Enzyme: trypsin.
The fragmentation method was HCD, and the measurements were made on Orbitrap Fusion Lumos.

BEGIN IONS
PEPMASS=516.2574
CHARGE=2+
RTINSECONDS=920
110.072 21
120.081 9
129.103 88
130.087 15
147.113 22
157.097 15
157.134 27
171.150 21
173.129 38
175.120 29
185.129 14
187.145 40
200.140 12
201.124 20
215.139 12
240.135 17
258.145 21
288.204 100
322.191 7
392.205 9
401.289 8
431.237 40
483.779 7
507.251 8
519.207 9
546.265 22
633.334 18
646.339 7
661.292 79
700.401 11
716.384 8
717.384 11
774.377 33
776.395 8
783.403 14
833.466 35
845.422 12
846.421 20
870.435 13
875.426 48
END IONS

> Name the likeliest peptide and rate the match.
GVTLDDQRQ
Chance of being right: 0.90

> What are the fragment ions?
431.237 y3; 546.265 y4; 661.292 y5; 774.377 y6; 875.426 y7; 157.097 b2; 258.145 b3; 240.135 b3-H2O; 129.103 a2; 507.251 precursor-H2O++